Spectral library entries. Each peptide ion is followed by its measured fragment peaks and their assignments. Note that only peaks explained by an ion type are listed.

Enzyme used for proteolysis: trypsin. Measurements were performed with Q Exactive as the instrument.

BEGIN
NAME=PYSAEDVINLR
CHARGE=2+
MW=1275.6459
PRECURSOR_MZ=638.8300
peak_mz | height | Ion
--- | --- | ---
1179.5992 | 406 | y(10)+
1162.5735 | 31 | y(10)-NH3+
1161.5858 | 45 | y(10)-H2O+
1016.5375 | 999 | y(9)+
998.5347 | 47 | y(9)-H2O+
929.5078 | 282 | y(8)+
858.4691 | 223 | y(7)+
729.4279 | 194 | y(6)+
629.8245 | 34 | prec-H2O++
614.3990 | 294 | y(5)+
515.3303 | 97 | y(4)+
403.1473 | 34 | int SAED
402.2469 | 66 | y(3)+
401.1819 | 32 | b(4)-H2O+
385.2199 | 36 | y(3)-NH3+
348.1556 | 155 | b(3)+
330.1444 | 74 | b(3)-H2O+
288.2029 | 46 | y(2)+
261.1236 | 303 | b(2)+
251.1024 | 44 | int YS
233.1287 | 988 | a(2)+
228.1339 | 30 | int IN
223.1081 | 31 | int YS-CO
201.0877 | 66 | int AE
175.1190 | 188 | y(1)+
173.0923 | 99 | int AE-CO
159.0762 | 39 | int SA
158.0927 | 28 | y(1)-NH3+
136.0759 | 301 | Imm-Y
102.0555 | 32 | Imm-E
END
P(correct): 99%